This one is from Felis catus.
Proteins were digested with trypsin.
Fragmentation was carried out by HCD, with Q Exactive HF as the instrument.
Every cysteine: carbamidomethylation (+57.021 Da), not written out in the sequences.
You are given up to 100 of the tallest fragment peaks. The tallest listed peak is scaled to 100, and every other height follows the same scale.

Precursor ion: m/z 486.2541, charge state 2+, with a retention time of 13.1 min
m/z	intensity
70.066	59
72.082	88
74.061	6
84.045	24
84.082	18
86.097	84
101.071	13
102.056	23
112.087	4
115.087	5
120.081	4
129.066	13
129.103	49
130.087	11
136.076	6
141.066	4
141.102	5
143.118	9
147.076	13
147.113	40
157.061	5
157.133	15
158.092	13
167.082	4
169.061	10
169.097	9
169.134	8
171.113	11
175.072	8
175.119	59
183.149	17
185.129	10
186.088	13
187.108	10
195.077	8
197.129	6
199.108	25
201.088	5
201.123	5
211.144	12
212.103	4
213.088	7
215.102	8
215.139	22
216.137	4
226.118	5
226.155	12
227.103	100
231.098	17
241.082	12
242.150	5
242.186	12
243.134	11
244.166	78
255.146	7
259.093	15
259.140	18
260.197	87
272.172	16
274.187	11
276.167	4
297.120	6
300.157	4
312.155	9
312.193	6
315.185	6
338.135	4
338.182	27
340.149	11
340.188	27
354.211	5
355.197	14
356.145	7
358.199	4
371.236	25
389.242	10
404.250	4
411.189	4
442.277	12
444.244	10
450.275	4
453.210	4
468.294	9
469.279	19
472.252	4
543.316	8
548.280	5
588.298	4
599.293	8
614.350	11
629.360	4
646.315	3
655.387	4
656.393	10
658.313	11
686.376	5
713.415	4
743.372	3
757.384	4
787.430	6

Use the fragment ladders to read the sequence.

Precursor m/z = 486.2541, charge = 2+, neutral mass = 970.494 Da.

y ions in order from the C-terminus, measured from water plus a proton (19.018):
y1 147.113: +128.095 = K
y2 244.166: +97.053 = P
y4 444.244: +200.078 = a gap that fits A + E (order open)
y5 543.316: +99.072 = V
y6 614.350: +71.034 = A
y7 713.415: +99.065 = V
What is left from the last y ion to MH+: 258.09 = tentatively E + E

Reading the b ions from the N-terminus, with a proton (1.007) as the start:
b2 259.093: +258.086 = tentatively E + E
b? 599.293: +340.200 = an open gap
From the last b ion up to MH+ less water: 354.20 = an open gap

b 599.293 plus y 444.244 differs from the neutral mass plus two protons by 71.03 = A
b 599.293 plus y 244.166 differs from the neutral mass plus two protons by 129.05 = E

These singly charged ions give only part of the sequence: (258.086 Da)VAVAEPK.

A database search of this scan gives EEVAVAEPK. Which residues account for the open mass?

EE weighs 258.085, for the gap of 258.086.
Whole peptide: calculated 970.497 Da, measured 970.494.

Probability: 0.99
Ions assigned:
* 70.066 = P immonium
* 72.082 = V immonium
* 84.045 = E-H2O immonium
* 84.082 = K-NH3 immonium
* 102.056 = a1
* 129.103 = y1-H2O
* 130.087 = y1-NH3
* 147.113 = y1
* 226.155 = y2-H2O
* 231.098 = a2
* 241.082 = b2-H2O
* 242.150 = internal AVA
* 244.166 = y2
* 259.093 = b2
* 300.157 = internal EVA
* 340.149 = b3-H2O
* 355.197 = y3-H2O
* 411.189 = b4-H2O
* 444.244 = y4
* 543.316 = y5
* 599.293 = b6
* 614.350 = y6
* 713.415 = y7